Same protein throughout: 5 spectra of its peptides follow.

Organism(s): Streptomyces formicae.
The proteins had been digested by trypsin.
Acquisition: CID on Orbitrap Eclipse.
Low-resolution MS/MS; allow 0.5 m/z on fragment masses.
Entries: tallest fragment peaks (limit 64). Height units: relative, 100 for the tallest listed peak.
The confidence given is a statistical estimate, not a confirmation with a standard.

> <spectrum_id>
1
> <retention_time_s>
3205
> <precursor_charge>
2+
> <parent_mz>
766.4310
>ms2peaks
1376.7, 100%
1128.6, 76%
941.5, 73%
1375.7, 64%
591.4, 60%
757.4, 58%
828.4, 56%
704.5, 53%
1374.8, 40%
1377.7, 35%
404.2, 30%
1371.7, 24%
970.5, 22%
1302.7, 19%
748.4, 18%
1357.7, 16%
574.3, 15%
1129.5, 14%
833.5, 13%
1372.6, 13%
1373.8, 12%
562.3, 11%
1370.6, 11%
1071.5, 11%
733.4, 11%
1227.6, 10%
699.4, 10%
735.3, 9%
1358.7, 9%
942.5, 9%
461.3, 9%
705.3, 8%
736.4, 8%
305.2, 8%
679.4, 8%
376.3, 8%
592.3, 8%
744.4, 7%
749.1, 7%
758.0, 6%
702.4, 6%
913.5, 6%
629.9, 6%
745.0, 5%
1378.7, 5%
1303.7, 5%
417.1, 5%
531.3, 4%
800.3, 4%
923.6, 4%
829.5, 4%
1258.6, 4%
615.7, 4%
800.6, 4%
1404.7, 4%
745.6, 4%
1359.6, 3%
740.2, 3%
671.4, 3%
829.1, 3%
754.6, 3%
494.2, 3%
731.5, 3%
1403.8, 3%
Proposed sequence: (+304.21)-VGTHEIPGYVR [99%]
Interpreted peaks: y4 at 494.2, y5 at 591.4, y6 at 704.5, y7 at 833.5, y7^2+ at 417.1, y8 at 970.5, y9 at 1071.5, y10 at 1128.6, b1 at 404.2, b2 at 461.3, b3 at 562.3, b4 at 699.4, b5 at 828.4, b6 at 941.5, b9 at 1258.6, b10 at 1357.7, b10^2+ at 679.4, y5-NH3 at 574.3, b6-H2O at 923.6, a1 at 376.3, a4 at 671.4, a6 at 913.5, parent-H2O^2+ at 757.4, y5 isotope at 592.3, y6 isotope at 705.3, b6 isotope at 942.5, y10 isotope at 1129.5, b10 isotope at 1358.7

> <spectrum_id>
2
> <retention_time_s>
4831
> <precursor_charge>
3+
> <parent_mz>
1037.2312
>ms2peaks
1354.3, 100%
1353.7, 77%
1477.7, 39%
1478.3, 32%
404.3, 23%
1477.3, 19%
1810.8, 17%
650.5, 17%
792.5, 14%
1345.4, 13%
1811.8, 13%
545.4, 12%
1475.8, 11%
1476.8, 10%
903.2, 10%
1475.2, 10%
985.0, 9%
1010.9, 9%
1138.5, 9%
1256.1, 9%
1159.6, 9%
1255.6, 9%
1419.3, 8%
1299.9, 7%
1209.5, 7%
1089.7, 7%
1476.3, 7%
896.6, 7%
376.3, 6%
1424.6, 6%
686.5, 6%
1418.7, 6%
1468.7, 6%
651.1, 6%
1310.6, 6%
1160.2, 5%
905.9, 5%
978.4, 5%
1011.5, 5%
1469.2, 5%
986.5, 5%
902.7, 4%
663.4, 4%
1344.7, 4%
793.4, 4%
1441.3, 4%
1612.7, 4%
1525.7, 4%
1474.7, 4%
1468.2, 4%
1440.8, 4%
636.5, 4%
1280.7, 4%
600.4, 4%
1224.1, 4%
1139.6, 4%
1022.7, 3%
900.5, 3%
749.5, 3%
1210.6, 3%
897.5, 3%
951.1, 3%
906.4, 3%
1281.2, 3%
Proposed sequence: (+304.21)-VPVGK(+304.21)PLPTSTNTAC(+57.02)ADEIFEVR [99%]
Interpreted peaks: y5 at 663.4, y6 at 792.5, y8 at 978.4, y9 at 1138.5, y10 at 1209.5, y11 at 1310.6, y12 at 1424.6, y13 at 1525.7, y14 at 1612.7, y16 at 1810.8, y16^2+ at 905.9, y18^2+ at 1010.9, y20^2+ at 1256.1, y22^2+ at 1353.7, y22^3+ at 903.2, b1 at 404.3, b3 at 600.4, b5 at 1089.7, b5^2+ at 545.4, b7 at 1299.9, b7^2+ at 650.5, b9^2+ at 749.5, b12^2+ at 900.5, b13^2+ at 951.1, b14^2+ at 986.5, b17^2+ at 1159.6, b18^2+ at 1224.1, b19^2+ at 1280.7, b21^2+ at 1418.7, b22^2+ at 1468.2, y22-H2O^2+ at 1344.7, a1 at 376.3, b20-H2O^2+ or y22-NH3^2+ at 1345.4, y6 isotope at 793.4, y9 isotope at 1139.6, y10 isotope at 1210.6, y16 isotope at 1811.8

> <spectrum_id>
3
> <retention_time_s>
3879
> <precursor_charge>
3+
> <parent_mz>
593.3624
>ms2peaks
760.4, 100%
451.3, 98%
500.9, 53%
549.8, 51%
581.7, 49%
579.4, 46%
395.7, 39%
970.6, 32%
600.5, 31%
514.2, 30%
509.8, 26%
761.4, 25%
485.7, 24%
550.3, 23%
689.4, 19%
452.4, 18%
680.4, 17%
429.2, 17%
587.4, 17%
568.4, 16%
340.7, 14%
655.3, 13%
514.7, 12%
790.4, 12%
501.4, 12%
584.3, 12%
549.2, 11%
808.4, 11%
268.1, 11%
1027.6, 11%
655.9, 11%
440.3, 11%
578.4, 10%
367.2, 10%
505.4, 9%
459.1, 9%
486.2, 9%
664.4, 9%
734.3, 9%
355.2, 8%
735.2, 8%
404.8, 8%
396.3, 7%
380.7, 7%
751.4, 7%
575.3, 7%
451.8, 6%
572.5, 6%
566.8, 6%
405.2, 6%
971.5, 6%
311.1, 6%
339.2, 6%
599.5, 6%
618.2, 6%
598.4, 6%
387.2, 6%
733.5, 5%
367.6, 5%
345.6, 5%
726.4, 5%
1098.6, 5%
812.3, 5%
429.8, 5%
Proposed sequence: (+304.21)-EALAAPIGATQK(+304.21) [99%]
Interpreted peaks: y1 at 451.3, y2 at 579.4, y3 at 680.4, y3^2+ at 340.7, y4 at 751.4, y5 at 808.4, y5^2+ at 404.8, y7^2+ at 509.8, b4 at 689.4, b5 at 760.4, b6^2+ at 429.2, b7 at 970.6, b7^2+ at 485.7, b8 at 1027.6, b8^2+ at 514.2, b9 at 1098.6, b9^2+ at 549.8, b10^2+ at 600.5, y4-H2O at 733.5, y5-H2O at 790.4, y7-H2O^2+ at 500.9, b11-H2O^2+ at 655.3, b2 or b8-H2O^2+ at 505.4, parent-H2O^3+ at 587.4, b5 isotope at 761.4, b7 isotope at 971.5

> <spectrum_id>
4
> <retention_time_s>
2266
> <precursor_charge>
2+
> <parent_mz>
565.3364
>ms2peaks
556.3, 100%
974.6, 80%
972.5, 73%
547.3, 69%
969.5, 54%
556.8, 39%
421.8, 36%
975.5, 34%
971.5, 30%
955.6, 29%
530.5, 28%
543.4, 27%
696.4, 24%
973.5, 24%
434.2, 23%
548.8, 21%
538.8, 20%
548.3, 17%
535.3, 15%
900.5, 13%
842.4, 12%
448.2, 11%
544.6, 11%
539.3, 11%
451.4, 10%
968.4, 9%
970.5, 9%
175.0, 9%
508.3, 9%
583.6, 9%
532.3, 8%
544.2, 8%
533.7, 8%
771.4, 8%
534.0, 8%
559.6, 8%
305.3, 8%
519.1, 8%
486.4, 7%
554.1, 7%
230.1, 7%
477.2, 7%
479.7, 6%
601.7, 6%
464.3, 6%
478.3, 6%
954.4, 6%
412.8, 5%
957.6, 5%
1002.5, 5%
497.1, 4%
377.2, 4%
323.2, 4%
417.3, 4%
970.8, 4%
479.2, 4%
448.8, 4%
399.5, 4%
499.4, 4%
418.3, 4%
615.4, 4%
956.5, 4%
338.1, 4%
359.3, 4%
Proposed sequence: (+304.21)-EHTVAIR [98%]
Interpreted peaks: y1 at 175.0, y3 at 359.3, y6 at 696.4, b1 at 434.2, b4 at 771.4, b5 at 842.4, b5^2+ at 421.8, b6 at 955.6, a2 at 543.4, parent-H2O^2+ at 556.3, b6 isotope at 956.5

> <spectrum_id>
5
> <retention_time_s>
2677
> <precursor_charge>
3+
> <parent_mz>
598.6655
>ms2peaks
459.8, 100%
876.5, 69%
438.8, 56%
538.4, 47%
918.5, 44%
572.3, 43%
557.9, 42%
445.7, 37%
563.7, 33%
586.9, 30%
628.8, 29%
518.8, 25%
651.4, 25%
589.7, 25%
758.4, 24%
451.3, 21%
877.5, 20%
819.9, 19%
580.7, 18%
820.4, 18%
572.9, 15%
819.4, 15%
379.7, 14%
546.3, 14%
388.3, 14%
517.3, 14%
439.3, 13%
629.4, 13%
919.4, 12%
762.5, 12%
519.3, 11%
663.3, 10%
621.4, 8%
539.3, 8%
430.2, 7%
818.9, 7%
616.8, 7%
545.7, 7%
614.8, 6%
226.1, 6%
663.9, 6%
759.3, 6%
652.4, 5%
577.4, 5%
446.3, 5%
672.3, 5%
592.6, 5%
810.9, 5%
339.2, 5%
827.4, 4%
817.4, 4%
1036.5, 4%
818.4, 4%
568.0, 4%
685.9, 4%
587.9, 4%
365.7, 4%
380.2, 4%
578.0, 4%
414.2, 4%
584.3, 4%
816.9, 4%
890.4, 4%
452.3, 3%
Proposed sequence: (+304.21)-TAGSHC(+57.02)PQLSK(+304.21) [99%]
Interpreted peaks: y1 at 451.3, y1^2+ at 226.1, y2 at 538.4, y3 at 651.4, y5 at 876.5, y5^2+ at 438.8, y6 at 1036.5, y6^2+ at 518.8, b4 at 621.4, b5 at 758.4, b5^2+ at 379.7, b6 at 918.5, b6^2+ at 459.8, b8^2+ at 572.3, b9^2+ at 628.8, b10^2+ at 672.3, y4-NH3 at 762.5, b10-H2O^2+ at 663.3, y1 isotope at 452.3, y2 isotope at 539.3, y3 isotope at 652.4, b5 isotope at 759.3, y5 isotope at 877.5, b6 isotope at 919.4

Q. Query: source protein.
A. phosphoserine phosphatase (KY5_1404c, A0A291Q491).

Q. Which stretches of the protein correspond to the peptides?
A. TAGSHCPQLSK (40-50), VPVGKPLPTSTNTACADEIFEVR (143-165), EALAAPIGATQK (215-226), VGTHEIPGYVR (227-237), EHTVAIR (279-285).

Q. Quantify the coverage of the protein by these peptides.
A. 64 of 437 residues covered (15%).